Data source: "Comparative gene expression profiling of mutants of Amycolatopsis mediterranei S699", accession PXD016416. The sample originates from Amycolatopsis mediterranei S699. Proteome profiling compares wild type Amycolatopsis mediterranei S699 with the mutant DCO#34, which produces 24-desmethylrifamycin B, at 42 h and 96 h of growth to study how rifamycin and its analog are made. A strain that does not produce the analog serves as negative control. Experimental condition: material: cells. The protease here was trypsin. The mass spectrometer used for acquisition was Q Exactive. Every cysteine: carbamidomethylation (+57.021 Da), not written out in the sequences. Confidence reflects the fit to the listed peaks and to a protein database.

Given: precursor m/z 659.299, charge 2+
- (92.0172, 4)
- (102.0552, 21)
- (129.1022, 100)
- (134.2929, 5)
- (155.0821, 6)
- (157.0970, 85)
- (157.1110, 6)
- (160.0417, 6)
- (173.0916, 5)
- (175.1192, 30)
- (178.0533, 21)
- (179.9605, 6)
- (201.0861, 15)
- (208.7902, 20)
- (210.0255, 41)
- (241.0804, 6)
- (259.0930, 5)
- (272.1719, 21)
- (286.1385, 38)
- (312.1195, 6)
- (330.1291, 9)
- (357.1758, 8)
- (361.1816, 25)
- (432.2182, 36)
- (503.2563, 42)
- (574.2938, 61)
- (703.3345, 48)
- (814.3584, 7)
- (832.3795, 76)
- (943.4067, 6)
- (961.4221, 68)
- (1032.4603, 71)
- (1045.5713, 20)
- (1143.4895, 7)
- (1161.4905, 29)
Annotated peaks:
175.12 y1+ +R
361.18 y3+ +GE
432.22 y4+ +A
503.26 y5+ +A
574.29 y6+ +A
703.33 y7+ +E
832.38 y8+ +E
961.42 y9+ +E
1032.46 y10+ +A
1161.49 y11+ +E
157.10 b2+ +GV
286.14 b3+ +E
357.18 b4+ +A
1143.49 b12+
814.36 y8-H2O+
943.41 y9-H2O+
129.10 a2+
173.09 internal EA-CO
201.09 internal EA
241.08 internal EE-H2O
259.09 internal EE
312.12 internal EAE-H2O
330.13 internal EAE
102.06 imm. E
First choice: GVEAEEEAAAGER
Assignment confidence: 99%
Modified residues: none | Molecular formula: C52H84N16O24 | Explained intensity: 84% | Protein: 4-alpha-glucanotransferase (RAM_13165, A0A9R0NV07) | Location: 548-560 | Observed mass: 1316.583 Da | Residues whose order the peaks leave open: G1-V2, G11-E12